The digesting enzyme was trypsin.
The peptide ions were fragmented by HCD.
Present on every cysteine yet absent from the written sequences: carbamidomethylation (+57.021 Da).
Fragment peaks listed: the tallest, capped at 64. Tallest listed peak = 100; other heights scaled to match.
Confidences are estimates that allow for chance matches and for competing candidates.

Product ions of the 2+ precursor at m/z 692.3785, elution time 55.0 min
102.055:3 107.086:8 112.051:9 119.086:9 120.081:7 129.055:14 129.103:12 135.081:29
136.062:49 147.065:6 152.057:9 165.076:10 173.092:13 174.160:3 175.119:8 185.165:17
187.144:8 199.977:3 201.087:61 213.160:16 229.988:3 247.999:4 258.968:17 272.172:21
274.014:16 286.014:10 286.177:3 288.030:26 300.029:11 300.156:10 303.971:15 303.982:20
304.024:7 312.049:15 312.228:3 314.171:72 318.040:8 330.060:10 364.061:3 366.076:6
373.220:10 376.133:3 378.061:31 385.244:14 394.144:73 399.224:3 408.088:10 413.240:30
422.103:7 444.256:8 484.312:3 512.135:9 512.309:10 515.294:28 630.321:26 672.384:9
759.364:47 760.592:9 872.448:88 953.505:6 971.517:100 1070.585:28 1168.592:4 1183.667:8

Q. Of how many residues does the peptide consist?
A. Number of residues: 13.

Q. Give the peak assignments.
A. 102.055 -> imm(E) | 173.092 -> a2 | 175.119 -> y1 | 185.165 -> internal LV-CO | 201.087 -> b2 | 213.160 -> internal LV | 272.172 -> y2 | 286.177 -> a3 | 312.228 -> internal LVV | 314.171 -> b3 | 373.220 -> y3 | 385.244 -> a4 | 413.240 -> b4 | 444.256 -> y4 | 484.312 -> a5 | 512.309 -> b5 | 515.294 -> y5 | 630.321 -> y6 | 759.364 -> y7 | 872.448 -> y8 | 953.505 -> y9-H2O | 971.517 -> y9 | 1070.585 -> y10 | 1183.667 -> y11

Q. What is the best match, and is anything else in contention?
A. AELVVIEDAATPR - 99%

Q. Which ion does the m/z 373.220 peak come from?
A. The signal at m/z 373.220 corresponds to y3, namely the last 3 residues (TPR), charge 1+.

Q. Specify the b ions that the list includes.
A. b2, b3, b4 and b5.

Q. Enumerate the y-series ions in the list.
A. y1, y2, y3, y4, y5, y6, y7, y8, y9, y10 and y11.

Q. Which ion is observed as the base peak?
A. The peak at m/z 971.517 belongs to y9, i.e. the last 9 residues (VIEDAATPR), charge 1+.